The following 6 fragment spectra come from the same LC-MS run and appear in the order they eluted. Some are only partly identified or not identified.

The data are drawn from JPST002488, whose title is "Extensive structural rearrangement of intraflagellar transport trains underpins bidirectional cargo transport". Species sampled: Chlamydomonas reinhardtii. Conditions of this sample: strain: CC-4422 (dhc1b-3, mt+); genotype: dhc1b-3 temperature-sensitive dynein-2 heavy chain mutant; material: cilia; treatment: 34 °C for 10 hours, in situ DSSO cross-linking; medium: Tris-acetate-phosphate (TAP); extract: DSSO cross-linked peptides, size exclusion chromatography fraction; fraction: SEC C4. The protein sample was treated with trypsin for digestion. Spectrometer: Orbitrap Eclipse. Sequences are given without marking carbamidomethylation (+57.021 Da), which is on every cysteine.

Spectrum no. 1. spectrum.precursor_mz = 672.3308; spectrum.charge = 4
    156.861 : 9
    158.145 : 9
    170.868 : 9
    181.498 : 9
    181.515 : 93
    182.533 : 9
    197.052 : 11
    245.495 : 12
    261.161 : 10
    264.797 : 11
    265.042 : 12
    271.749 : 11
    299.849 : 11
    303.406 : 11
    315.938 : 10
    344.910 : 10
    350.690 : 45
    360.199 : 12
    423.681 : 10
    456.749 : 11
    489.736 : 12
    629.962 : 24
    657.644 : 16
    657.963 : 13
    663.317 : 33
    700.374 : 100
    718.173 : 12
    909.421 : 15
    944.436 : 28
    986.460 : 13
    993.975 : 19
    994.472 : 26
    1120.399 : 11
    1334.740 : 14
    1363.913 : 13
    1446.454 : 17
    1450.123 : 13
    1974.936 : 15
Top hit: SAEPRPHSAPNKNNSNDAVPATAAGGR (weak, 60%)
Fragment annotation:
- y(8)++, 350.690
- y(4), 360.199
- b(18)+++, 629.962
- y(8), 700.374
- b(18)++, 944.436
- b(19)++, 993.975
- b(19)++ iso1, 994.472

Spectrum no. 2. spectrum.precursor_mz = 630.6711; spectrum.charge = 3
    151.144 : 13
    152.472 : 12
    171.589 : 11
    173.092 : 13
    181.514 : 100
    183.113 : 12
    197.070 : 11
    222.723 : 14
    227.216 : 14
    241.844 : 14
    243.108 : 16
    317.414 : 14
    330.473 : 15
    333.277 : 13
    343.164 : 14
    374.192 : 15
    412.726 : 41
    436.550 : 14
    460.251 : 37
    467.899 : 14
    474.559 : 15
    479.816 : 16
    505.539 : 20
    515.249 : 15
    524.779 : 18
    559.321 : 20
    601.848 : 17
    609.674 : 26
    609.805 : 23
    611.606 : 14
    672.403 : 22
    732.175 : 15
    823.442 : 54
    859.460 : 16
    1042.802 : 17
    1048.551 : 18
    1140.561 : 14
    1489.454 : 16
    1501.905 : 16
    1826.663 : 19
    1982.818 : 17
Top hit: TAM(ox)LKDGKDIELVANQK (strong, 90%)
Modified residues: oxidation on M3
Monoisotopic mass: 1888.9928 Da
Explained intensity: 16%
Taxon: Chlamydomonas reinhardtii
Fragment annotation:
- b(2), 173.092
- y(4), 460.251
- y(5), 559.321
- b(11)++, 609.805
- y(6), 672.403
- y(15)++, 859.460

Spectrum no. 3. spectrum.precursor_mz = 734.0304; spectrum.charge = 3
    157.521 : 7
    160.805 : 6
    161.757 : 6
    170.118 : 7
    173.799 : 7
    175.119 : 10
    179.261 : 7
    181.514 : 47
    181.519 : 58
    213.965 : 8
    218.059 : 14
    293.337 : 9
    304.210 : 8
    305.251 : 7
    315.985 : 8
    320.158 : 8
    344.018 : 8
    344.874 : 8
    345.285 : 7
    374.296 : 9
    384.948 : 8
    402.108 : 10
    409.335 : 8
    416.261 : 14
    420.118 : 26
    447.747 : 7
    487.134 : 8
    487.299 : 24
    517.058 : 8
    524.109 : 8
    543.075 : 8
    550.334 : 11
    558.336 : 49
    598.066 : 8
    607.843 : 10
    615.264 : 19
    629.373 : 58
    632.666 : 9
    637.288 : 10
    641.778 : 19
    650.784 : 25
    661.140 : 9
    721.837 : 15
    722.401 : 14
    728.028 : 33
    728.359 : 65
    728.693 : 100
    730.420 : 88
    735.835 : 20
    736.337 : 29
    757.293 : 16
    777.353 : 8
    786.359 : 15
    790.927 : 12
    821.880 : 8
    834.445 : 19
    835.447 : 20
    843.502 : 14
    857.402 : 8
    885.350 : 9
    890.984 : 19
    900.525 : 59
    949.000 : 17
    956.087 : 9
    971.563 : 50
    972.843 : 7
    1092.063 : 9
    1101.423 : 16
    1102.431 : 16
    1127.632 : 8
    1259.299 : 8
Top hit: CGSDLSHGATDKAGLTAAAAVAR (very strong, 99%)
Modified residues: only the fixed ones
Monoisotopic mass: 2199.0702 Da
Explained intensity: 70%
Taxon: Chlamydomonas reinhardtii
Fragment annotation:
- y(1), 175.119
- b(2), 218.059
- b(4)-H2O, 402.108
- y(4), 416.261
- b(4), 420.118
- y(5), 487.299
- y(12)++, 550.334
- y(6), 558.336
- y(13)++, 607.843
- b(12)++, 615.264
- y(7), 629.373
- y(20)+++, 632.666
- b(13)-H2O++, 641.778
- b(13)++, 650.784
- y(16)++, 722.401
- precursor-H2O+++, 728.028
- precursor-NH3+++, 728.359
- precursor-NH3+++ iso1, 728.693
- y(8), 730.420
- b(15)++, 735.835
- b(15)++ iso1, 736.337
- b(7), 757.293
- b(16)-H2O++, 777.353
- b(16)++, 786.359
- y(17)++, 790.927
- b(17)++, 821.880
- y(18)++, 834.445
- y(9), 843.502
- b(18)++, 857.402
- b(9), 885.350
- y(19)++, 890.984
- y(10), 900.525
- y(11), 971.563
- b(11), 1101.423
- b(11) iso1, 1102.431

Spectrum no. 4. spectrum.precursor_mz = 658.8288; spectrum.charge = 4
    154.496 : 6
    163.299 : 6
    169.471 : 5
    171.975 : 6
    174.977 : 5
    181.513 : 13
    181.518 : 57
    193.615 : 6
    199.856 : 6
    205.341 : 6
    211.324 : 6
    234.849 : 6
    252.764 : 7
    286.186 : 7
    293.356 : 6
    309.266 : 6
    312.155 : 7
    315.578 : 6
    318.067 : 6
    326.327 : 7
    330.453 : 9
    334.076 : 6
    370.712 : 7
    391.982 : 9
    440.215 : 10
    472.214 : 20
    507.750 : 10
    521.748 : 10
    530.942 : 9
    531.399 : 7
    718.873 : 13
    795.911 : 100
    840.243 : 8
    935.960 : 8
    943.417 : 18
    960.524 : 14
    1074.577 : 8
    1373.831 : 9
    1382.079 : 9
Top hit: TPKPNEM(ox)EVPGPGAHNPNFGALSVR (weak, 60%)
Fragment annotation:
- b(8)++, 472.214
- b(9)++, 521.748
- y(16)+++, 530.942
- y(14)++, 718.873
- y(16)++, 795.911
- b(8), 943.417
- y(9), 960.524
- y(10), 1074.577

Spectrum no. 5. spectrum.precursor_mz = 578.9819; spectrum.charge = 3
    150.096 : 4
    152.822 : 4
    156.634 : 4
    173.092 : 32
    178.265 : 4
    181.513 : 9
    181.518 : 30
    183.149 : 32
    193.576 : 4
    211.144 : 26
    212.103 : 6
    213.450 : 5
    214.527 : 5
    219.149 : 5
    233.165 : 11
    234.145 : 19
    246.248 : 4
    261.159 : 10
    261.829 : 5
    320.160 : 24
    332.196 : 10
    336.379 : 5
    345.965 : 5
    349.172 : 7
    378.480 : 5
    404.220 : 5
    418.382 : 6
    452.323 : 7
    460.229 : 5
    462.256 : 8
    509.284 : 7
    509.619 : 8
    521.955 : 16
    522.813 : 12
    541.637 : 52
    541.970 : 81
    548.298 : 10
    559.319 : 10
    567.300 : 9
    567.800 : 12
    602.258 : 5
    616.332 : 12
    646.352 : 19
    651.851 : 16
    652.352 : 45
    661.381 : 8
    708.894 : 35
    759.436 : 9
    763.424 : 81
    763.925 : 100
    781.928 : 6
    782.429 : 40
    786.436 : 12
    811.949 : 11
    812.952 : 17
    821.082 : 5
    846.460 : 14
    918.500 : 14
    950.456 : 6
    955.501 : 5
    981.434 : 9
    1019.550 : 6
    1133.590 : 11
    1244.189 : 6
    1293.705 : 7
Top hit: TAFLAVNTANALMGGKR (strong, 90%)
Modified residues: none
Monoisotopic mass: 1733.9247 Da
Explained intensity: 12%
Taxon: Chlamydomonas reinhardtii
Fragment annotation:
- b(2), 173.092
- b(3), 320.160
- y(5), 548.298
- y(12)++, 616.332
- y(13)++, 651.851
- y(6), 661.381
- y(15)++, 781.928
- y(8), 846.460

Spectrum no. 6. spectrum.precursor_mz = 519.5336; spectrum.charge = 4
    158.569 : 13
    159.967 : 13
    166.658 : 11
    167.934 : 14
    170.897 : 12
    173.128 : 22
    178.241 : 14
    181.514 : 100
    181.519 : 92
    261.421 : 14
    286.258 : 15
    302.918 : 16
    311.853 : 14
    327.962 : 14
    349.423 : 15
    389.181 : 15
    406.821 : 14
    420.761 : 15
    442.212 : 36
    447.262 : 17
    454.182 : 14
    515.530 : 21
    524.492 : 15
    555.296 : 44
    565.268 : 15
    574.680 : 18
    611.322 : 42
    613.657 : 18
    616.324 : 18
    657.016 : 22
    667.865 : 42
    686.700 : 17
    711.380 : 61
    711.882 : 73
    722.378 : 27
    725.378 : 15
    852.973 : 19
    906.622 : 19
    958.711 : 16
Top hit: CPIALVSLVDKDRQWFK (strong, 90%)
Modified residues: only the fixed ones
Monoisotopic mass: 2074.1034 Da
Explained intensity: 32%
Taxon: Chlamydomonas reinhardtii
Fragment annotation:
- b(4), 442.212
- b(5), 555.296
- y(9)++, 611.322
- y(10)++, 667.865
- y(11)++, 711.380
- y(11)++ iso1, 711.882
- y(14)++, 852.973